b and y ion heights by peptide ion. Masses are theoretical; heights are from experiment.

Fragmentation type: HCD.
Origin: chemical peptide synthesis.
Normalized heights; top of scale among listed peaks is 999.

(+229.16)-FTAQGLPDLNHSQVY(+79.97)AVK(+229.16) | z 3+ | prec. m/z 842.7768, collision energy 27
376.276: 519 <y1>
475.344: 160 <y2>
546.381: 220 <y3>
552.289: 80 <y7^2+>
620.818: 699 <y8^2+>
677.382: 150 <b4>
677.840: 220 <y9^2+>
712.380: 829 <b11^2+>
734.382: 949 <y10^2+>
755.896: 939 <b12^2+>
789.411: 599 <y4>
819.925: 999 <b13^2+>
840.421: 949 <y12^2+>
847.488: 849 <b6>
869.460: 819 <b14^2+>
888.479: 599 <y5>
925.474: 130 <y14^2+>
990.975: 310 <b15^2+>
1026.493: 140 <b16^2+>
1059.567: 430 <b8>
1075.546: 210 <y17^2+>
1076.027: 380 <b17^2+>
1103.570: 629 <y7>
1172.651: 150 <b9>

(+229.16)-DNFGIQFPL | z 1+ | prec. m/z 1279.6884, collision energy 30
229.155: 50 <y2>
345.197: 90 <b1>
376.223: 20 <y3>
459.240: 100 <b2>
606.308: 160 <b3>
663.330: 270 <b4>
776.414: 509 <b5>
904.473: 999 <b6>
1051.541: 969 <b7>
1148.594: 30 <b8>

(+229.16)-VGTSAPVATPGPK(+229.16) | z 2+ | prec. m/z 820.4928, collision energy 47
329.239: 569 <b1>
376.276: 280 <y1>
386.260: 430 <b2>
473.328: 789 <y2>
487.308: 549 <b3>
530.350: 390 <y3>
574.340: 899 <b4>
627.403: 999 <y4>
645.377: 769 <b5>
728.450: 80 <y5>
742.430: 100 <b6>
799.488: 30 <y6>
841.498: 180 <b7>
912.535: 100 <b8>
995.609: 30 <y8>
1013.583: 20 <b9>

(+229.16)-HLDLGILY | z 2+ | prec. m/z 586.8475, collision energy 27
182.081: 90 <y1>
295.165: 300 <y2>
354.716: 20 <b4^2+>
367.229: 10 <b1>
383.226: 509 <b5^2+>
439.768: 360 <b6^2+>
480.313: 20 <b2>
496.311: 80 <b7^2+>
595.340: 60 <b3>
708.424: 60 <b4>
765.446: 719 <b5>
878.530: 999 <b6>
991.614: 110 <b7>

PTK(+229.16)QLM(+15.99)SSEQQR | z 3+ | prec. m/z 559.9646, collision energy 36
175.119: 260 <y1>
199.108: 198 <b2>
278.686: 291 <b3^2+>
303.178: 73 <y2>
342.716: 843 <b4^2+>
399.258: 219 <b5^2+>
431.236: 198 <y3>
472.775: 42 <b6^2+>
556.366: 323 <b3>
624.329: 42 <b9^2+>
647.311: 375 <y5>
684.424: 187 <b4>
734.343: 999 <y6>
740.393: 125 <y10^2+>
790.917: 146 <y11^2+>
881.378: 468 <y7>
994.462: 104 <y8>
1122.521: 52 <y9>

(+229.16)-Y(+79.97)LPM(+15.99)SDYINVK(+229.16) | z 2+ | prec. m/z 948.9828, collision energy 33
376.276: 989 <y1>
473.200: 999 <b1>
475.344: 320 <y2>
586.284: 989 <b2>
589.387: 539 <y3>
656.344: 50 <y9^2+>
683.337: 50 <b3>
702.471: 150 <y4>
712.886: 30 <y10^2+>
830.372: 60 <b4>
865.534: 420 <y5>
980.561: 90 <y6>
1032.431: 130 <b6>
1067.593: 110 <y7>
1195.494: 40 <b7>
1214.629: 10 <y8>
1308.578: 40 <b8>
1311.682: 170 <y9>
1422.621: 30 <b9>
1424.766: 40 <y10>
1521.690: 40 <b10>

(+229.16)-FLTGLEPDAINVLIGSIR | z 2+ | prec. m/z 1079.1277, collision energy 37
175.119: 302 <y1>
288.203: 58 <y2>
375.235: 35 <y3>
377.239: 953 <b1>
432.257: 139 <y4>
490.323: 581 <b2>
545.341: 116 <y5>
591.370: 349 <b3>
648.392: 523 <b4>
658.425: 105 <y6>
757.493: 70 <y7>
761.476: 360 <b5>
871.536: 128 <y8>
890.518: 697 <b6>
984.620: 70 <y9>
987.571: 35 <b7>
1055.657: 964 <y10>
1102.598: 209 <b8>
1170.684: 70 <y11>
1173.635: 244 <b9>
1267.737: 999 <y12>
1286.719: 70 <b10>
1396.779: 232 <y13>
1400.762: 93 <b11>
1499.831: 46 <b12>
1509.864: 70 <y14>
1566.885: 267 <y15>
1667.933: 232 <y16>
1781.017: 151 <y17>
1983.136: 58 <b17>

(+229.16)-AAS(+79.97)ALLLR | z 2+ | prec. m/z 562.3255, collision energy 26
175.119: 999 <y1>
288.203: 509 <y2>
301.207: 200 <b1>
372.244: 130 <b2>
401.287: 480 <y3>
514.371: 150 <y4>
539.243: 90 <b3>
585.408: 709 <y5>
610.280: 30 <b4>
723.364: 250 <b5>
752.407: 40 <y6>
836.448: 230 <b6>
949.532: 130 <b7>

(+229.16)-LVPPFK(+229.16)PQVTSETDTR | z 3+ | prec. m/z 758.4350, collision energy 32
175.119: 50 <y1>
276.167: 999 <y2>
343.254: 320 <b1>
442.323: 579 <b2>
492.241: 40 <y4>
539.375: 10 <b3>
567.275: 10 <y10^2+>
570.881: 250 <b6^2+>
683.437: 40 <b8^2+>
708.316: 10 <y6>
732.971: 50 <b9^2+>
745.904: 30 <y11^2+>
783.497: 40 <b5>
809.364: 30 <y7>
819.438: 10 <y12^2+>
827.011: 10 <b11^2+>
867.965: 60 <y13^2+>
891.532: 40 <b12^2+>
916.491: 529 <y14^2+>
942.056: 10 <b13^2+>
966.025: 80 <y15^2+>
999.569: 430 <b14^2+>
1050.093: 20 <b15^2+>
1133.543: 140 <y10>
1140.755: 10 <b6>

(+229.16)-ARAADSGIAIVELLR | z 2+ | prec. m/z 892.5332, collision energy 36
175.119: 799 <y1>
288.203: 80 <y2>
301.207: 100 <b1>
401.287: 400 <y3>
429.735: 20 <b7^2+>
457.308: 170 <b2>
486.277: 120 <b8^2+>
521.796: 559 <b9^2+>
528.346: 30 <b3>
530.330: 50 <y4>
578.338: 569 <b10^2+>
599.383: 50 <b4>
627.872: 410 <b11^2+>
629.398: 40 <y5>
692.393: 819 <b12^2+>
714.410: 999 <b5>
742.433: 60 <y14^2+>
748.935: 170 <b13^2+>
801.442: 20 <b6>
805.477: 60 <b14^2+>
813.519: 50 <y7>
858.463: 20 <b7>
971.547: 30 <b8>
983.625: 50 <y9>
1042.584: 140 <b9>
1070.657: 629 <y10>
1155.668: 70 <b10>
1185.684: 40 <y11>
1254.737: 40 <b11>
1256.721: 40 <y12>
1327.758: 90 <y13>
1383.779: 100 <b12>
1496.863: 30 <b13>
1609.948: 40 <b14>

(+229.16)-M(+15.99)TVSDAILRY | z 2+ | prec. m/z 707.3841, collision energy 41
182.081: 11 <y1>
338.182: 79 <y2>
377.206: 57 <b1>
451.266: 68 <y3>
478.253: 34 <b2>
564.350: 45 <y4>
577.322: 34 <b3>
635.388: 999 <y5>
750.414: 91 <y6>
779.381: 148 <b5>
837.446: 125 <y7>
850.418: 148 <b6>
936.515: 726 <y8>
963.502: 34 <b7>
1037.563: 238 <y9>
1076.586: 11 <b8>

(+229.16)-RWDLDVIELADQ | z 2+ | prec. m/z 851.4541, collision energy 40
147.076: 529 <y1>
262.103: 323 <y2>
386.271: 206 <b1>
507.782: 529 <b6^2+>
564.324: 382 <b7^2+>
572.351: 29 <b2>
628.845: 500 <b8^2+>
687.378: 323 <b3>
800.462: 88 <b4>
915.489: 999 <b5>
1014.557: 352 <b6>
1127.641: 118 <b7>
1256.684: 176 <b8>
1369.768: 29 <b9>